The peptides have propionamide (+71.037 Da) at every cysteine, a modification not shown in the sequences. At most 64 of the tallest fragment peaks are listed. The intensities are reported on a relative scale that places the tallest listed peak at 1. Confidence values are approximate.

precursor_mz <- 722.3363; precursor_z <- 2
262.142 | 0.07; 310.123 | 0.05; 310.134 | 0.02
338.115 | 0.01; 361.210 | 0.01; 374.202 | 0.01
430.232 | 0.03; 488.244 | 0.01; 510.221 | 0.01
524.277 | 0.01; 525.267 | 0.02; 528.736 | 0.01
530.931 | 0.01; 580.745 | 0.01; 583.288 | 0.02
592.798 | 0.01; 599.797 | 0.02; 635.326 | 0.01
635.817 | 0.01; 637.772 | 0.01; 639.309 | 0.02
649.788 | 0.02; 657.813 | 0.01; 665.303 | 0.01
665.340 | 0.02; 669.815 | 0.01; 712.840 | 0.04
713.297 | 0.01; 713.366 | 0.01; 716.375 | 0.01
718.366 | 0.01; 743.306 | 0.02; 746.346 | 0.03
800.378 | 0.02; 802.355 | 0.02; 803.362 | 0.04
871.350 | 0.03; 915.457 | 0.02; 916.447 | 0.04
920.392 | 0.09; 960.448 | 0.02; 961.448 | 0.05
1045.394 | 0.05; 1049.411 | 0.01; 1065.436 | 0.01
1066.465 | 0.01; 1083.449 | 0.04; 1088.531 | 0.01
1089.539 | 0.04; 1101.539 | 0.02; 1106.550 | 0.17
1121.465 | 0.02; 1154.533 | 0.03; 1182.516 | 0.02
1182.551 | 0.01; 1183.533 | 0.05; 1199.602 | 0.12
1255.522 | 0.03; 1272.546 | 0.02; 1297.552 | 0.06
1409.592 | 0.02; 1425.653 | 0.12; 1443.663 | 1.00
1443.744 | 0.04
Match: CYPDRVDYVDK
Posterior probability: 99%
Formula: C63H94N16O21S | Theoretical neutral mass: 1442.6500 Da | Cleavages seen: 6 of 10 | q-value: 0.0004 | Source protein: Vacuolar protein sorting-associated protein 35 (VPS35, Q96QK1) | Residues: 361-371 | Species: Homo sapiens
Peak labels:
- 262.142: y2
- 310.123: a2
- 338.115: b2
- 361.210: y3
- 524.277: y4
- 583.288: int(PDRVD)
- 639.309: y5
- 746.346: int(PDRVDY)
- 920.392: b7
- 1065.436: b8-H2O
- 1083.449: b8
- 1088.531: y9-H2O
- 1089.539: y9-NH3
- 1106.550: y9
- 1154.533: a9
- 1182.516: b9
- 1297.552: b10
- 1443.663: parent

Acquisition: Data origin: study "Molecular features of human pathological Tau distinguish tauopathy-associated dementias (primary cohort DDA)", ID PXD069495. Sample organism: Homo sapiens. Recorded for this sample: material: cerebral cortex; clinical group: Alzheimer disease; extract: sarkosyl-insoluble fraction. The protease here was trypsin. The instrument used was timsTOF Pro.